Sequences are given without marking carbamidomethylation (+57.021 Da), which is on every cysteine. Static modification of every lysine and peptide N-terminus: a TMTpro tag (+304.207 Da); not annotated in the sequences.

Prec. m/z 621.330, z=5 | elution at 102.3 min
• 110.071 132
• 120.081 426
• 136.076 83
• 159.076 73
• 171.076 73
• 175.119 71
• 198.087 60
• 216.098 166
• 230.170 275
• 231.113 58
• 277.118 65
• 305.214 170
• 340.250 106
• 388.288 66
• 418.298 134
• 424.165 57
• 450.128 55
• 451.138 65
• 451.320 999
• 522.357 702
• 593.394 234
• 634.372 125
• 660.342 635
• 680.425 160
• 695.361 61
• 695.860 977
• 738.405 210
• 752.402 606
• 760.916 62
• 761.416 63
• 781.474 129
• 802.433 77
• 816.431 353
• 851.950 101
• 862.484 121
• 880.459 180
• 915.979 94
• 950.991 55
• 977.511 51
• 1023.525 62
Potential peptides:
1. LSELDDRADALQAGASQFETSAAK (prob. 99%)
Monoisotopic mass: 3101.6126 Da; Matched intensity: 82%; Backbone bonds with an ion: 17 of 23; Measured neutral mass: 3101.614 Da; Residues the ladder does not order: S2-E3, L4-D5, R7-D9, S16-Q17, F18-E19
Peak assignments:
- y1, 451.32
- y2, 522.36
- y3, 593.39
- y4, 680.43
- y5, 781.47
- b1, 418.30
- b3, 634.37
- b5, 862.48
- b6, 977.51
- b9++, 660.34
- b10++, 695.86
- b11++, 752.40
- b12++, 816.43
- b13++, 851.95
- b14++, 880.46
- b15++, 915.98
- b17++, 1023.53
- b16-NH3++, 950.99
- internal AS, 159.08
- internal SQ-H2O, 198.09
- internal SQ, 216.10
- internal FE, 277.12
- F immonium, 120.08
- intact tag, 305.21

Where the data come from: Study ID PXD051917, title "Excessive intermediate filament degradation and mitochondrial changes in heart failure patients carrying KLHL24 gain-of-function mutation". Species of origin: Homo sapiens. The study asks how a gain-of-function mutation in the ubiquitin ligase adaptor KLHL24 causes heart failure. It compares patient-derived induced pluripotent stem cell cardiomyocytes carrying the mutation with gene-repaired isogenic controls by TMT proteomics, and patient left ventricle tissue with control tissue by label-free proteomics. Protease for the digest: trypsin. Measured on Orbitrap Exploris 480 (HCD).